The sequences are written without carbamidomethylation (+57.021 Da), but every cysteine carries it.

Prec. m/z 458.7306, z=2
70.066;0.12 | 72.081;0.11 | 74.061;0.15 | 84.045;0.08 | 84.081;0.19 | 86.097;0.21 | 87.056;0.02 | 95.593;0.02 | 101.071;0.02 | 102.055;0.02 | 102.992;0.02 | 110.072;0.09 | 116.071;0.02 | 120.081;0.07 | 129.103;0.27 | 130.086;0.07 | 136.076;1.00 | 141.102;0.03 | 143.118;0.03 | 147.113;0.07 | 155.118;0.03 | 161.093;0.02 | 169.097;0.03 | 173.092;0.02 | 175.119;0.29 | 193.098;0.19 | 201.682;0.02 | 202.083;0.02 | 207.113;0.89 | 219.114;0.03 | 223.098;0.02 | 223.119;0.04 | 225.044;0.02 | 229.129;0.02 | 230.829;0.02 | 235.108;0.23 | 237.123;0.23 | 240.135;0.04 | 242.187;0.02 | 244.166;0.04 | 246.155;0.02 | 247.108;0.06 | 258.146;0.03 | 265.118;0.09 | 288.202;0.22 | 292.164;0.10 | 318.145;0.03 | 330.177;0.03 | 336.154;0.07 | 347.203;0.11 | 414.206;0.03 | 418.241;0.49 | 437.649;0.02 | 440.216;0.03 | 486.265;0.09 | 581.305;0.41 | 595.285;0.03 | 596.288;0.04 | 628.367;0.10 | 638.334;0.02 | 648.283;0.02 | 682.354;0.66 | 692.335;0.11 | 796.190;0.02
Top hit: AYTYATAR [confident, 99%]
Modified residues: none
Chemical formula: C41H61N11O13
Error: +1.8 ppm
Backbone bonds with an ion: 6 of 7
Precursor neutral mass: 915.447 Da
Order not shown by the fragments: A1-Y2
Peak annotations:
- imm Y, 136.076
- a2+, 207.113
- y6+, 682.354
- y4+, 418.241
- y5+, 581.305
- y1+, 175.119
- b2+, 235.108
- internal-YT-CO, 237.123
- imm T, 74.061
- y3+, 347.203
- internal-YT, 265.118
- b3+, 336.154
- internal-YT-H2O, 247.108
- b3-H2O+, 318.145
- y7-H2O++, 414.206
- y3-NH3+, 330.177
- internal-AT, 173.092
- y2+, 246.155
- y2-NH3+, 229.129

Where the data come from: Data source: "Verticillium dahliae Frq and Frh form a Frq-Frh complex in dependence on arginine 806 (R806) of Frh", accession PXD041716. Biological source: Verticillium dahliae JR2. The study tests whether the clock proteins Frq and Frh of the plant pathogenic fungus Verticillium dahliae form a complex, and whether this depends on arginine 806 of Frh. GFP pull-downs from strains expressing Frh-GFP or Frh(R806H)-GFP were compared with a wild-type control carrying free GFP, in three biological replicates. Sample conditions: strain: JR2; material: mycelium; medium: simulated xylem medium; time: 2 days; extract: GFP pull-down eluate. Digestion was done with trypsin. Instrument used: Q Exactive HF. Fragment m/z values are singly charged equivalents where a charge could be assigned, and as recorded otherwise.